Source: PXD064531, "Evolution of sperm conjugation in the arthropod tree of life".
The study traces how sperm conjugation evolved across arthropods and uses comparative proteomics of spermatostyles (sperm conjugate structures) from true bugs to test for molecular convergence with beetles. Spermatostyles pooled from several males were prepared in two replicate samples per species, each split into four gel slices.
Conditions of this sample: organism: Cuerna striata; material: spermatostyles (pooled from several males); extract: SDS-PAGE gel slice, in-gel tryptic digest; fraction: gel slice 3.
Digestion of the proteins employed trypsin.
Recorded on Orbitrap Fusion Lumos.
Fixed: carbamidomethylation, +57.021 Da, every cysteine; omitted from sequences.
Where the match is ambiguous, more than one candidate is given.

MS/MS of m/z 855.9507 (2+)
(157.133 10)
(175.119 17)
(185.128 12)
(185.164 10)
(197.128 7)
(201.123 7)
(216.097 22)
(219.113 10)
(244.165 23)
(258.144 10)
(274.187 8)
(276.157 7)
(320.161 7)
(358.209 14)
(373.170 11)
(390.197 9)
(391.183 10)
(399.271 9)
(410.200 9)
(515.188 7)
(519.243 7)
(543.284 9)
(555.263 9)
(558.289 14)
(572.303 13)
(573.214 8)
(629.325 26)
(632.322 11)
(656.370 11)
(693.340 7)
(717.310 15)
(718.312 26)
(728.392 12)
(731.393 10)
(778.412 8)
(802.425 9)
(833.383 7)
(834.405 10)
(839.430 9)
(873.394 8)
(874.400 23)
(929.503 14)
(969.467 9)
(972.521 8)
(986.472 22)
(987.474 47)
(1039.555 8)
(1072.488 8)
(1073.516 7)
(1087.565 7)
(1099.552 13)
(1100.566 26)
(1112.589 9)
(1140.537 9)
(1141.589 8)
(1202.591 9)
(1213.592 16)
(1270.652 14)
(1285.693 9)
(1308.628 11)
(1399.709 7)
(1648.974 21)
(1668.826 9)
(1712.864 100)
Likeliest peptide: IAEGAGLILGVYYDEK
Probability correct: 90%
Calculated mass: 1709.8876 Da
Error: -0.4 ppm
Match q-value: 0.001
From protein: Cytosol aminopeptidase (g.25466, A0A1B6F785)
Protein positions: 52-67
Observed mass: 1709.887 Da
Stretches of unproven order: I1-A2, E3-L7, G10-V11, E15-K16
Fragment assignments:
* 157.133 = a2
* 185.128 = b2
* 258.144 = y2-H2O
* 276.157 = y2
* 373.170 = y3-H2O
* 391.183 = y3
* 717.310 = y5
* 873.394 = y7
* 969.467 = y8-NH3
* 986.472 = y8
* 1099.552 = y9